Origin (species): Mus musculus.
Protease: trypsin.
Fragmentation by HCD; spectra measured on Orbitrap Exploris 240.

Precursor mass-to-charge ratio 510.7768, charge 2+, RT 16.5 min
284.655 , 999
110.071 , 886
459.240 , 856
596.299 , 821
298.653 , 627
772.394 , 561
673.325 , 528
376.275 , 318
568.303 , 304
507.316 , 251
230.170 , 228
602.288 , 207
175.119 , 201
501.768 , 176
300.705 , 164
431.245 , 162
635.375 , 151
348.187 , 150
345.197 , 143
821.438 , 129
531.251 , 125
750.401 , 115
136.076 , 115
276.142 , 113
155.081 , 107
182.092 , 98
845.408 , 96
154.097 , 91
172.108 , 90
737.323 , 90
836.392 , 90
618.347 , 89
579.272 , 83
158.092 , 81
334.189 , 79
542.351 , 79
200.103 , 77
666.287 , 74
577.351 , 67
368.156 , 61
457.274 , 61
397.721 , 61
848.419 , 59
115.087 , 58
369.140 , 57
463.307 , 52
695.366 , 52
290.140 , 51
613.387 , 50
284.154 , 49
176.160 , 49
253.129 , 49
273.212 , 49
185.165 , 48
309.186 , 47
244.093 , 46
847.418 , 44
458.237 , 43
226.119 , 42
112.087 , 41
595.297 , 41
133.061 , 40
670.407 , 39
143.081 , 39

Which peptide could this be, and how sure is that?
QAADQMK[TMT6plex]
Certainty: 90%
Lower-ranked matches: nothing close

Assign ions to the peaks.
172.108	a(2)
182.092	b(2)-H2O
200.103	b(2)
230.170	whole tag
253.129	b(3)-H2O
368.156	b(4)-H2O
369.140	b(4)-NH3
376.275	y(1)
501.768	precursor-H2O(2+)
507.316	y(2)
618.347	y(3)-NH3
635.375	y(3)
750.401	y(4)
821.438	y(5)

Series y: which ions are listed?
y1, y2, y3, y4 and y5.

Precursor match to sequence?
m/z (calc) = 510.7709; error = +11.5 ppm.